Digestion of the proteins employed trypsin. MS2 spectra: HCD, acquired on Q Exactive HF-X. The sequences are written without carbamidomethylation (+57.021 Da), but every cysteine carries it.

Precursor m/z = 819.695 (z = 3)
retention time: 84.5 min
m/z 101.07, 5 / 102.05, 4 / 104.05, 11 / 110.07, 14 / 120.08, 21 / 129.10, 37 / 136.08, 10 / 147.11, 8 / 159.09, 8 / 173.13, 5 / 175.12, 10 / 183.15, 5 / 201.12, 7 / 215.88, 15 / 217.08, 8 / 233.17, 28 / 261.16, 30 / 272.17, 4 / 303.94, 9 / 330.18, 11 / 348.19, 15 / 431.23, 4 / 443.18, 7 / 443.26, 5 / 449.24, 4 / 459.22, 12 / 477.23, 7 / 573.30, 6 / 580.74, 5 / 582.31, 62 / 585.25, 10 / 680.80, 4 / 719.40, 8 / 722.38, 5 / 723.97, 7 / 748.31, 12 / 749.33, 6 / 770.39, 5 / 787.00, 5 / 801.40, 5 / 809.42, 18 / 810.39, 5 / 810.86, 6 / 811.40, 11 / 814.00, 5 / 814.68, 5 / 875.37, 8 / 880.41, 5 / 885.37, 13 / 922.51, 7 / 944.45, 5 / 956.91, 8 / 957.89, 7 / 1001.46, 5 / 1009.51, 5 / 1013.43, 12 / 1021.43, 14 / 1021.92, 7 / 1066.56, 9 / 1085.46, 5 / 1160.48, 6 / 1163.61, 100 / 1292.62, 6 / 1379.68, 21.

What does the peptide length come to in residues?
Its length is 19 residues.

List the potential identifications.
VGMKEYEMESLFQHYCYSR
Posterior probability: 0.99

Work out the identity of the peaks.
175.12 y1 +R, 585.25 y4 +CYS, 748.31 y5 +Y, 885.37 y6 +H, 443.18 y6^2, 1013.43 y7 +Q, 1160.48 y8 +F, 580.74 y8^2, 680.80 y10^2 +SL, 810.86 y12^2 +ME, 875.37 y13^2 +E, 956.91 y14^2 +Y, 1021.43 y15^2 +E, 1085.46 y16^2 +K, 129.10 a2, 814.00 precursor-NH3^3, 330.18 int. SLF-H2O, 348.19 int. SLF, 101.07 imm(Q), 102.05 imm(E), 104.05 imm(M), 110.07 imm(H), 120.08 imm(F), 136.08 imm(Y)

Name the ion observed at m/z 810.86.
m/z 810.86 corresponds to y12^2, i.e. the last 12 residues (MESLFQHYCYSR), charge 2+.

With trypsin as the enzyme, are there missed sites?
The enzyme failed to cut after K4, giving a count of 1.

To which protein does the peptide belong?
Xaa-Pro dipeptidase (Pepd, Q11136), residues 215 to 233.